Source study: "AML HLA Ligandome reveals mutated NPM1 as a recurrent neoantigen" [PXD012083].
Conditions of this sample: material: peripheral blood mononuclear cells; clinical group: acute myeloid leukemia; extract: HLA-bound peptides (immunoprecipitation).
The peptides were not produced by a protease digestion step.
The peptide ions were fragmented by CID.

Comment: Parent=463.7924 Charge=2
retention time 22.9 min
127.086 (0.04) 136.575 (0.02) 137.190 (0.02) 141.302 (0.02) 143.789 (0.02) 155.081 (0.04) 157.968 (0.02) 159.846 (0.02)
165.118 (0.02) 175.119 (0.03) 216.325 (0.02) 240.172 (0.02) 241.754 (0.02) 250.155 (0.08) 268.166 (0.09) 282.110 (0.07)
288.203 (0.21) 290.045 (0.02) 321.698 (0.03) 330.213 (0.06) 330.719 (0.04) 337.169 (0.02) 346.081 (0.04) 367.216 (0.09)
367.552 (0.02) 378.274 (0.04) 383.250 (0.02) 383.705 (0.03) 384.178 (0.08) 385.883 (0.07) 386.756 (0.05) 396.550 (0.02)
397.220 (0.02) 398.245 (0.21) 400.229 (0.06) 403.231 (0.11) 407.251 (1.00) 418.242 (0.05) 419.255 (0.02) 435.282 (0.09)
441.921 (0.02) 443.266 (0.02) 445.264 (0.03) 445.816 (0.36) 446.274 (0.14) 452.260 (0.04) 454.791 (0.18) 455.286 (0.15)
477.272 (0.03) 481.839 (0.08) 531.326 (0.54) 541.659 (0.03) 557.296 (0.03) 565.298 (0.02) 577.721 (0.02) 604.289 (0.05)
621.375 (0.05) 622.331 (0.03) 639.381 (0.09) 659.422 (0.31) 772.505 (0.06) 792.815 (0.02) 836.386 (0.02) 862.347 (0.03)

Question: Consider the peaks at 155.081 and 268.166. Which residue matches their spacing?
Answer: The separation is 113.085, consistent with leucine or isoleucine (L/I) at residue mass 113.084.

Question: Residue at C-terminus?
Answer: Leucine or isoleucine [L/I].

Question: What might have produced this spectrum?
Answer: GPLKKDRI
Assignment confidence: 99%

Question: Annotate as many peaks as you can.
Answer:
m/z 288.203: y2
m/z 403.231: y3
m/z 531.326: y4
m/z 659.422: y5
m/z 330.213: y5^2+
m/z 772.505: y6
m/z 386.756: y6^2+
m/z 435.282: y7^2+
m/z 155.081: b2
m/z 268.166: b3
m/z 639.381: b6
m/z 398.245: b7^2+
m/z 321.698: y5-NH3^2+
m/z 250.155: b3-H2O
m/z 621.375: b6-H2O
m/z 127.086: a2
m/z 240.172: a3
m/z 454.791: precursor-H2O^2+
m/z 455.286: precursor-NH3^2+
m/z 400.229: internal-KDR